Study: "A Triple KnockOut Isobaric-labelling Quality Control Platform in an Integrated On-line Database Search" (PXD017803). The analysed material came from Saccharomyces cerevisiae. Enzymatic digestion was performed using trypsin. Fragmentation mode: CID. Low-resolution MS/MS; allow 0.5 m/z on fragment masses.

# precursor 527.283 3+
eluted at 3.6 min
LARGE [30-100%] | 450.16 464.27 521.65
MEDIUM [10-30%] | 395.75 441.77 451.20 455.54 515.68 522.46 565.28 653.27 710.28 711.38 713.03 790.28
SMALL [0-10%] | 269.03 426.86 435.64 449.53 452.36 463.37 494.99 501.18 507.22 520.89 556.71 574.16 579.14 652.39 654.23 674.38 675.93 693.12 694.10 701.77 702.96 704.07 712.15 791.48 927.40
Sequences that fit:
  (itraq8)-C(cam)GGPNHMAK(itraq8) (99%)
Intensity explained: 47%
Backbone bonds with an ion: 3 of 8
From protein: Zinc finger protein GIS2 (GIS2, P53849)
Protein positions: 97-105
Neutral mass: 1578.827 Da
Stretches of unproven order: C1-G3, P4-H6, M7-A8
Fragment ions: y1 (451.20), y3 (653.27), b3 (579.14), b6 (927.40), b6++ (464.27), b8++ (565.28), y4++ or b5++ (395.75), b6-H2O++ or b6-NH3++ (455.54), b5 or y4 (790.28), y1 13C (452.36), y3 13C (654.23)